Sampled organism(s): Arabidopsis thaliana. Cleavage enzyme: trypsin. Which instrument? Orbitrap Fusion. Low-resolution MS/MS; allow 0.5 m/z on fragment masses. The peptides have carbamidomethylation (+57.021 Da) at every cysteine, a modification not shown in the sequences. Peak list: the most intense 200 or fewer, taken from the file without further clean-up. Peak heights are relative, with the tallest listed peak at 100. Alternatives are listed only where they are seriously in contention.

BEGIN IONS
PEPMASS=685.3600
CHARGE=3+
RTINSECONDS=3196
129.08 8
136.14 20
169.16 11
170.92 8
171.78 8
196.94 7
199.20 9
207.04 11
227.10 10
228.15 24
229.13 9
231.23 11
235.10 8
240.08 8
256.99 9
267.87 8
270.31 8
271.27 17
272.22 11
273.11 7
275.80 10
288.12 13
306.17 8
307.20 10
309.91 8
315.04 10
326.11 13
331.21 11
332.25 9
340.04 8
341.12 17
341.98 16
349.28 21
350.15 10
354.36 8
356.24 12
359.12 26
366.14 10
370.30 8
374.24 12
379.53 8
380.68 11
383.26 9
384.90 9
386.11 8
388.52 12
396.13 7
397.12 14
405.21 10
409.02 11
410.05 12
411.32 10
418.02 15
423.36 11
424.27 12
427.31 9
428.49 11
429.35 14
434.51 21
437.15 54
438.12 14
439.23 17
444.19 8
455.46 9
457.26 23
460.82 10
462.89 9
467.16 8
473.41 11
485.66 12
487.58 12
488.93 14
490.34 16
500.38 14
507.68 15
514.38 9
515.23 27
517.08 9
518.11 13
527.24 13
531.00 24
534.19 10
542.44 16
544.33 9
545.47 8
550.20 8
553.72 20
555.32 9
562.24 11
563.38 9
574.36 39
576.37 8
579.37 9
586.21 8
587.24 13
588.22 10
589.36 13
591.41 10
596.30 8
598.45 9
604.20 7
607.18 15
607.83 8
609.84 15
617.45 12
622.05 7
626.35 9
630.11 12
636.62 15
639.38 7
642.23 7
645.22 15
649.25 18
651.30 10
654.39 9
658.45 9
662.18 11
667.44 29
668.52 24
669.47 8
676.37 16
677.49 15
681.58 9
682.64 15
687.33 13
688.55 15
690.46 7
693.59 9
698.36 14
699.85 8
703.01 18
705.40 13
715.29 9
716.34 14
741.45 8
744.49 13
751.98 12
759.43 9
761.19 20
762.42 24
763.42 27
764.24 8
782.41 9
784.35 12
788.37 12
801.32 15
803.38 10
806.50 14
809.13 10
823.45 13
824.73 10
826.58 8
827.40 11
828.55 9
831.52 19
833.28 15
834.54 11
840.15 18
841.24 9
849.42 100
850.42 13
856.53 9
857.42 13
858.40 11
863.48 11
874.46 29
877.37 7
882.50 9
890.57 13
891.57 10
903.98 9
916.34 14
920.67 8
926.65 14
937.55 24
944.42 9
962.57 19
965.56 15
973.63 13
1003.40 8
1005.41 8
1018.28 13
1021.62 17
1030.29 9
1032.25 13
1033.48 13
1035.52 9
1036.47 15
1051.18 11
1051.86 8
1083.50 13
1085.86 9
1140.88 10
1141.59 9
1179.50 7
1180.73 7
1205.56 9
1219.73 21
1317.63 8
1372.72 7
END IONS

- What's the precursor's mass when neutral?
  The m/z less the proton mass (1.00728), all multiplied by 3, is 2053.058 Da.

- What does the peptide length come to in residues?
  Length: 19 residues.

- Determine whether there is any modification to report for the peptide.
  No modifications to list.

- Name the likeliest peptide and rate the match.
  AYNILLDAFAISGMVEQAK
Confidence in the match: 99%

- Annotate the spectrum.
  574.36 y5, 705.40 y6, 762.42 y7, 849.42 y8, 962.57 y9, 1033.48 y10, 1180.73 y11, 626.35 y12++, 235.10 b2, 349.28 b3, 803.38 b7, 874.46 b8, 1021.62 b9, 331.21 b3-H2O, 856.53 b8-H2O, 136.14 imm. Y, 850.42 y8 M+1